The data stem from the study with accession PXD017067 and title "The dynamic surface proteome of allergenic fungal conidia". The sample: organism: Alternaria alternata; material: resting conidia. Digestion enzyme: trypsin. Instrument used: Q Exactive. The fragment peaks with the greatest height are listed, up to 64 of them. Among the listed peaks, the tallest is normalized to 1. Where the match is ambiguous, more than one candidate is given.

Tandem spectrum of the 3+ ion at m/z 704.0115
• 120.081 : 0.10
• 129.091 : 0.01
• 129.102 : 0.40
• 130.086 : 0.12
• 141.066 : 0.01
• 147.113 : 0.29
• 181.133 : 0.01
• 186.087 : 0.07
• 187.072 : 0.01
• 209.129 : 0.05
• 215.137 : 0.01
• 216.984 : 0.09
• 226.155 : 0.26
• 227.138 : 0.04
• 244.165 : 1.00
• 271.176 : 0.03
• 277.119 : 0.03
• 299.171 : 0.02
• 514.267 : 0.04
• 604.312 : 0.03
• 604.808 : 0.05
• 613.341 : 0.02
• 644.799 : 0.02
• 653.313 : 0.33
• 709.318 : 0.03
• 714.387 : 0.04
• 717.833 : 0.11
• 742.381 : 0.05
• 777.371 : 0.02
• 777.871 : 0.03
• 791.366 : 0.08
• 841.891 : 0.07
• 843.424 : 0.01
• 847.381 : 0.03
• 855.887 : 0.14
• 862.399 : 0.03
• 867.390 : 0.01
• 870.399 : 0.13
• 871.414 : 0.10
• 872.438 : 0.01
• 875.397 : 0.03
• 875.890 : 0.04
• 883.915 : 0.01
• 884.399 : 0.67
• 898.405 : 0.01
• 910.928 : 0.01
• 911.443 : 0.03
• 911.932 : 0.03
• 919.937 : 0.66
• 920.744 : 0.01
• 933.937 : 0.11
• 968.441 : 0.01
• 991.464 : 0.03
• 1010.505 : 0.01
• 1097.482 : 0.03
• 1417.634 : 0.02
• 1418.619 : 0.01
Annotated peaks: 147.113 [y1]; 244.165 [y2]; 186.087 [b3]; 299.171 [b4]; 613.341 [b7]; 742.381 [b8]; 514.267 [b10++]; 653.313 [b12++]; 717.833 [b13++]; 791.366 [b14++]; 855.887 [b15++]; 884.399 [b16++]; 933.937 [b17++]; 129.102 [y1-H2O]; 130.086 [y1-NH3]; 226.155 [y2-H2O]; 227.138 [y2-NH3]; 1010.505 [b10-NH3]; 644.799 [b12-NH3++]; 1417.634 [b13-NH3]; 709.318 [b13-NH3++]; 847.381 [b15-NH3++]; 875.397 [b16-H2O++]; 875.890 [b16-NH3++]; 271.176 [a4]; 714.387 [a8]; 187.072 [internal-EG]; 215.137 [internal-LT]; 277.119 [internal-EF]; 120.081 [imm F]
Candidate sequences: {"GGALTGREERYDEFEGVPK": "99%"}
Calculated monoisotopic mass: 2109.0127 Da
Precursor error: -0.0 ppm
Intensity explained: 73%
Backbone bonds with an ion: 12 of 18
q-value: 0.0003
From protein: Allergen (AA0117_g257, A0A177DTM5)
Location: 184-202